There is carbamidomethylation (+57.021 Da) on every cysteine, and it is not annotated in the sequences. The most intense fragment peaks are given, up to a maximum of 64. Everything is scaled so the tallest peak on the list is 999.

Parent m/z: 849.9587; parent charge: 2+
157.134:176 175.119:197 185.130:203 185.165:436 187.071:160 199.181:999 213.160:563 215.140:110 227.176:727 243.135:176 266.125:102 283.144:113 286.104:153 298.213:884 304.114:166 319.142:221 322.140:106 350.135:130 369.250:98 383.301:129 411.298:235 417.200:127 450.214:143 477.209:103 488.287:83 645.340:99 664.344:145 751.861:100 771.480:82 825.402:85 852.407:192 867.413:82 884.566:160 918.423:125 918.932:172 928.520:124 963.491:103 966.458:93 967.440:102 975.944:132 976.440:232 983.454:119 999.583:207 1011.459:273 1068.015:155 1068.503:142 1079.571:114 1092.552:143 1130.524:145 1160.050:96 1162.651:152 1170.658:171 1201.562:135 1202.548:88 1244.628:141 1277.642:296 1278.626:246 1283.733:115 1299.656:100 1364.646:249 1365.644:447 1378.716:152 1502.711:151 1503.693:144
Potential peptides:
1) VLLENSGLDIHQTLF, probability 55%
Fragment matches:
157.134 176 unassigned
175.119 197 unassigned
185.130 203 unassigned
185.165 436 a2
187.071 160 unassigned
199.181 999 unassigned
213.160 563 b2
215.140 110 unassigned
227.176 727 unassigned
243.135 176 unassigned
266.125 102 unassigned
283.144 113 unassigned
286.104 153 unassigned
298.213 884 unassigned
304.114 166 unassigned
319.142 221 unassigned
322.140 106 unassigned
350.135 130 unassigned
369.250 98 unassigned
383.301 129 unassigned
411.298 235 unassigned
417.200 127 unassigned
450.214 143 unassigned
477.209 103 unassigned
488.287 83 unassigned
645.340 99 y5
664.344 145 unassigned
751.861 100 unassigned
771.480 82 unassigned
825.402 85 unassigned
852.407 192 unassigned
867.413 82 unassigned
884.566 160 unassigned
918.423 125 unassigned
918.932 172 unassigned
928.520 124 unassigned
963.491 103 unassigned
966.458 93 unassigned
967.440 102 unassigned
975.944 132 unassigned
976.440 232 unassigned
983.454 119 unassigned
999.583 207 unassigned
1011.459 273 unassigned
1068.015 155 unassigned
1068.503 142 unassigned
1079.571 114 unassigned
1092.552 143 unassigned
1130.524 145 unassigned
1160.050 96 unassigned
1162.651 152 unassigned
1170.658 171 unassigned
1201.562 135 unassigned
1202.548 88 unassigned
1244.628 141 y11
1277.642 296 unassigned
1278.626 246 unassigned
1283.733 115 unassigned
1299.656 100 unassigned
1364.646 249 unassigned
1365.644 447 unassigned
1378.716 152 unassigned
1502.711 151 unassigned
1503.693 144 unassigned

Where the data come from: Recorded for this sample: organism: Plasmodium falciparum; strain: NF54; extract: streptavidin pull-down of biotinylated proteins; method: nanoLC-MS/MS Orbitrap Exploris 480 DDA positive mode. Proteins were subjected to digestion with trypsin. Ion dissociation was performed by HCD.